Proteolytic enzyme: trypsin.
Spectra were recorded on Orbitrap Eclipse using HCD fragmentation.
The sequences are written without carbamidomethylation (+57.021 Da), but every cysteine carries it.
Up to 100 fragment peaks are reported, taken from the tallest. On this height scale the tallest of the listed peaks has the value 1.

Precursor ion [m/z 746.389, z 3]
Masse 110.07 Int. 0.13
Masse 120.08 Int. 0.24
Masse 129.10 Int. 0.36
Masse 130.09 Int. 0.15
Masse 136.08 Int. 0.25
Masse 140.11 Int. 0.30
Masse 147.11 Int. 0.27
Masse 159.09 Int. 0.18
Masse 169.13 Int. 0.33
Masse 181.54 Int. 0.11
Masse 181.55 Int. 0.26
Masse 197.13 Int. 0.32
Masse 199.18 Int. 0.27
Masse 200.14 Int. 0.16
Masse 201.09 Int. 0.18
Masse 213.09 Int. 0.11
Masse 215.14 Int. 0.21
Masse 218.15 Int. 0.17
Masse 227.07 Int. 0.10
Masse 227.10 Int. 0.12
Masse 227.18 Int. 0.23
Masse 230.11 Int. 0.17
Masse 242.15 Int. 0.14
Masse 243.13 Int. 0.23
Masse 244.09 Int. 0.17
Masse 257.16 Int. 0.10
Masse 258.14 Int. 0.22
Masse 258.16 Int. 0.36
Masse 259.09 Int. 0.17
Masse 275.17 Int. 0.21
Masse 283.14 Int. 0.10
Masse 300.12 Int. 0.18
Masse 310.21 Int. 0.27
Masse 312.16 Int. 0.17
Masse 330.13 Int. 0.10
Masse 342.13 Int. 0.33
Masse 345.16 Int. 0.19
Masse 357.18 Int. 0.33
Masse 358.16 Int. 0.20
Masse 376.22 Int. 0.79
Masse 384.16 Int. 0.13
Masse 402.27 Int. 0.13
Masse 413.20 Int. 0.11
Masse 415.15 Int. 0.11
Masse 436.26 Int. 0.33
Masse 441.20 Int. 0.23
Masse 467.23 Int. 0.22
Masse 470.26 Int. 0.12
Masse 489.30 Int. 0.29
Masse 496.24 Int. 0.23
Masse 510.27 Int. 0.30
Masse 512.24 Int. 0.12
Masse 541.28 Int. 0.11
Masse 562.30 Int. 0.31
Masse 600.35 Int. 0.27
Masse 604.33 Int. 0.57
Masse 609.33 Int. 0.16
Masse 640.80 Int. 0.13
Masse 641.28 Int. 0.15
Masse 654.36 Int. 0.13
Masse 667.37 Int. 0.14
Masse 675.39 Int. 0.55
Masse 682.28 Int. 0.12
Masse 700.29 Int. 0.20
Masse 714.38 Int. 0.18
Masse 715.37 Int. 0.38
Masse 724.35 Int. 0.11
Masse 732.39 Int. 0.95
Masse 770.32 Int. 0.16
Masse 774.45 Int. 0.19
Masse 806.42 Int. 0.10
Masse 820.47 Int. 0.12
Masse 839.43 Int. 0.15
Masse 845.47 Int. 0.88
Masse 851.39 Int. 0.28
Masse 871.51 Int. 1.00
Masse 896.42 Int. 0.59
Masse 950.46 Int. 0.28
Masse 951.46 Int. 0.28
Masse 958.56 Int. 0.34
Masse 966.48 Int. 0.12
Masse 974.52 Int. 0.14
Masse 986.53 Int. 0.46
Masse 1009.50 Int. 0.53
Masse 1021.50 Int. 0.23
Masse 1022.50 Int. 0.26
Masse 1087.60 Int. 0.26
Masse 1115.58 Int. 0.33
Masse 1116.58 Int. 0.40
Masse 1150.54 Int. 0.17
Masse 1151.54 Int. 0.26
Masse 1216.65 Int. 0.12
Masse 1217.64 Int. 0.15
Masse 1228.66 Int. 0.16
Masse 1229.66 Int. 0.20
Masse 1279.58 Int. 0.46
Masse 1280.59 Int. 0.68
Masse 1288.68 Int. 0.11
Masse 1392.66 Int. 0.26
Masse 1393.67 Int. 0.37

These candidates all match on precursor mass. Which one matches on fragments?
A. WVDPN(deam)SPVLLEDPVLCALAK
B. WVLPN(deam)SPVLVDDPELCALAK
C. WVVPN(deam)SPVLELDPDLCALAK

A - WVDPN(deam)SPVLLEDPVLCALAK. Series b and y, matched ions: 14 for A, 5 for B and 6 for C.

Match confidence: 90%
Explained peaks: 147.11 is y1; 218.15 is y2; 402.27 is y4; 562.30 is y5; 675.39 is y6; 774.45 is y7; 871.51 is y8; 436.26 is y8(2+); 986.53 is y9; 1115.58 is y10; 1228.66 is y11; 700.29 is b6; 896.42 is b8; 1009.50 is b9; 129.10 is y1-H2O; 130.09 is y1-NH3; 200.14 is y2-H2O; 682.28 is b6-H2O; 258.16 is a2; 300.12 is internal-PN(deam)S; 310.21 is internal-PVL; 312.16 is internal-VDP; 342.13 is internal-EDP; 345.16 is internal-LCA; 358.16 is internal-LED; 415.15 is internal-DPN(deam)S; 441.20 is internal-EDPV; 496.24 is internal-PN(deam)SPV; 541.28 is internal-PVLCA; 609.33 is internal-PN(deam)SPVL; 654.36 is internal-PVLCAL; 667.37 is internal-PVLLED; 159.09 is imm(W); 1116.58 is y10 isotope; 1229.66 is y11 isotope